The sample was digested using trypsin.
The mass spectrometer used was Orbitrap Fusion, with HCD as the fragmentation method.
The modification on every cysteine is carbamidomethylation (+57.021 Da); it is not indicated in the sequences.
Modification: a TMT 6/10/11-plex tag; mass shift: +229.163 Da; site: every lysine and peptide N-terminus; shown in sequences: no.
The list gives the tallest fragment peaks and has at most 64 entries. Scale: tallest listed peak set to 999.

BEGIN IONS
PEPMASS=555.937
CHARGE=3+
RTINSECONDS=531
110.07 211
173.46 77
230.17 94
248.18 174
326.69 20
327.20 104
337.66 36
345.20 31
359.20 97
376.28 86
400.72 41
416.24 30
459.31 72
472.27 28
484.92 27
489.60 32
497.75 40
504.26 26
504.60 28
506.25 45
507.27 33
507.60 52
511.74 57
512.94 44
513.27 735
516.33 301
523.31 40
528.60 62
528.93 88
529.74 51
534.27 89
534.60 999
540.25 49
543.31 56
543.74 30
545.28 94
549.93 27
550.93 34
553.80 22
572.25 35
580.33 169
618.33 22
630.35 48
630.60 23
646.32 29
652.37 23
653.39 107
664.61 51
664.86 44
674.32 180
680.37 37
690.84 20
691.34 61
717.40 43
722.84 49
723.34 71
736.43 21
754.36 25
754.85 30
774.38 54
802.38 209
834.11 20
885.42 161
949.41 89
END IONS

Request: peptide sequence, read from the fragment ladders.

Precursor neutral mass is 1664.789 Da (m/z 555.937, charge state 3+).

y ions in order from the C-terminus, measured from water plus a proton (19.018):
y1 376.28: +357.26 = K(+229.16)
y2 523.31: +147.03 = M(+15.99)
y3 580.33: +57.02 = G
y4 717.40: +137.07 = H
Remainder from the last y ion to MH+: 948.40 = a gap that this step does not resolve

b-ion ladder, read starting at the N-terminus, from a single proton (1.007):
b1 345.20: +344.19 = D with the terminal +229.16
b2 416.24: +71.04 = A
b3 545.28: +129.04 = E
b4 674.32: +129.04 = E
b5 802.38: +128.06 = Q
b6 949.41: +147.03 = M(+15.99)

The matched peptide is DAEEQM[Oxidation]HGM[Oxidation]K, calculated mass 1664.790 Da.

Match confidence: 99%
Fragment annotation: {"376.28": "y1", "523.31": "y2", "580.33": "y3", "717.40": "y4", "359.20": "y4++", "345.20": "b1", "416.24": "b2", "545.28": "b3", "674.32": "b4", "802.38": "b5", "949.41": "b6", "543.74": "b7++", "572.25": "b8++", "459.31": "y2-CH4SO", "516.33": "y3-CH4SO", "653.39": "y4-CH4SO", "327.20": "y4-CH4SO++", "885.42": "b6-CH4SO", "646.32": "a4", "774.38": "a5", "534.60": "precursor-CH4SO+++", "549.93": "precursor-H2O+++", "110.07": "immonium H", "230.17": "whole tag"}